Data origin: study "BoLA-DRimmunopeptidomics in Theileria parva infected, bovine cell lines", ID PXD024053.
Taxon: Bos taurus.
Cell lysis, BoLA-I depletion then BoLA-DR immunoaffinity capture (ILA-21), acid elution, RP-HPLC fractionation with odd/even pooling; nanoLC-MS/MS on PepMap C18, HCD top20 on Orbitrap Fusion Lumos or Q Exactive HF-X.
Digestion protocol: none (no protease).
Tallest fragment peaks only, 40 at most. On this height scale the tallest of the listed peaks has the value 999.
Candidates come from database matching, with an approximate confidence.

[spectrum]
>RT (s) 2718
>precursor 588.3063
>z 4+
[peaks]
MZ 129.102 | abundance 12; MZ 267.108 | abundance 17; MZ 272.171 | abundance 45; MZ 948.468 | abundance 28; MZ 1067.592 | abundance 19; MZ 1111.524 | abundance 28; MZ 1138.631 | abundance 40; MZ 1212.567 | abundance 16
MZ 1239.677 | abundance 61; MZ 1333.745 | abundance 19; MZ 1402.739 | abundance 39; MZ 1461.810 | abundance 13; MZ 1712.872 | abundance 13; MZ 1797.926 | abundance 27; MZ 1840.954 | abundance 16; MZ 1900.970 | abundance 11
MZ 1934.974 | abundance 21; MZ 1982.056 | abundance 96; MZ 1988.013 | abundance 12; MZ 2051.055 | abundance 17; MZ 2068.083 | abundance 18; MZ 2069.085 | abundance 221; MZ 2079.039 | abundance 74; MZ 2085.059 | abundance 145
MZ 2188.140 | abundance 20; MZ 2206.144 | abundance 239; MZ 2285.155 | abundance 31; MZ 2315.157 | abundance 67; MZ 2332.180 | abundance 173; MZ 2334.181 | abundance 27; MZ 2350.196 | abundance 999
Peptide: GSHSLRYFYTAVSRPGLGEPR
Confidence in the match: 90%
Mass error: -0.7 ppm
Matched intensity: 76%
Bond coverage: 9 of 20
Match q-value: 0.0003
Measured neutral mass: 2349.196 Da
Ion assignments: 272.171 is y2; 1067.592 is y10; 1138.631 is y11; 1239.677 is y12; 1402.739 is y13; 1712.872 is y15; 1982.056 is y17; 2069.085 is y18; 2206.144 is y19; 948.468 is b8; 1111.524 is b9; 1212.567 is b10; 2079.039 is b19; 2188.140 is y19-H2O; 2350.196 is precursor